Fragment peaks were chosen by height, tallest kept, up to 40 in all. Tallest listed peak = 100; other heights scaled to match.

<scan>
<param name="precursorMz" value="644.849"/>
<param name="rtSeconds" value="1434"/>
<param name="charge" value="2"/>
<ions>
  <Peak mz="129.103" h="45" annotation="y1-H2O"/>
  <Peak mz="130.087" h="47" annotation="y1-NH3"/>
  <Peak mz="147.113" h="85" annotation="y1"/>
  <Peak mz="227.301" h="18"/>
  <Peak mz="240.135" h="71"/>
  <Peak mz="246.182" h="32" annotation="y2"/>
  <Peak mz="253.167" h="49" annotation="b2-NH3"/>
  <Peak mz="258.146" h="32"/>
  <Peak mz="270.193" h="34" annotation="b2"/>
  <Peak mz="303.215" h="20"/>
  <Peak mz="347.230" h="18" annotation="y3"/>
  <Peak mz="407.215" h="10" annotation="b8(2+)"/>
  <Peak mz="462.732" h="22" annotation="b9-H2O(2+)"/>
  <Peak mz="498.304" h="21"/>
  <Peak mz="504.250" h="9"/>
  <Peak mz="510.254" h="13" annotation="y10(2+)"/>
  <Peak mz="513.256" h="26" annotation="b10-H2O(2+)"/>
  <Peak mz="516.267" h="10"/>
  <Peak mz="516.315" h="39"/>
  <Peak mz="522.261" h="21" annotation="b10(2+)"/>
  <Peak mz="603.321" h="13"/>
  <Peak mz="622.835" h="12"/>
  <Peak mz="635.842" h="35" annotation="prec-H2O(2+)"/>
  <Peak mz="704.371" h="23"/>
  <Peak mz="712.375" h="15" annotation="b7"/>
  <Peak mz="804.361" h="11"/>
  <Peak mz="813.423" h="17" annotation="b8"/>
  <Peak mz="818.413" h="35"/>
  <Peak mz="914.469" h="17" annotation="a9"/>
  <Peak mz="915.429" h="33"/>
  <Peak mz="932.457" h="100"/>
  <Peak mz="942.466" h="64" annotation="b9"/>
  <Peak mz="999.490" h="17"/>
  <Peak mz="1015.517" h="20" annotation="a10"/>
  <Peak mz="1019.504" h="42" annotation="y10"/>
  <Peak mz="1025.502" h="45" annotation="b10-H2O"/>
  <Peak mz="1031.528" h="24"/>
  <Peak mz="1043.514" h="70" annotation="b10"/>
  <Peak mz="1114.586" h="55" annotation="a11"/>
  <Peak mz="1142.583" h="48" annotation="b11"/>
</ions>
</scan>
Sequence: LRPNSSGTETVK
Est. probability: 99%
PTMs: none | Elemental formula: C53H93N17O20 | Monoisotopic mass: 1287.6783 Da | Backbone bonds with an ion: 6 of 11 | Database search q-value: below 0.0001 | Stretches of unproven order: L1-R2, P3-G7

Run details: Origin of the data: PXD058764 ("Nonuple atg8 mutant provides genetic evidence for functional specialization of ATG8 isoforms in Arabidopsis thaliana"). The sample material stems from Arabidopsis thaliana. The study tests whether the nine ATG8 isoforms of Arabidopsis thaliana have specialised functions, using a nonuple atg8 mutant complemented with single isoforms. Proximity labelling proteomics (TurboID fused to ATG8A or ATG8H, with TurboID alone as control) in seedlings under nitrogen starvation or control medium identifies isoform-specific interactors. The sample: strain: Col-0; material: seedlings, 7-day-old; extract: streptavidin pull-down of biotinylated proteins, on-bead trypsin digest. Protease: trypsin. MS/MS on Orbitrap Exploris 480, fragmentation by HCD.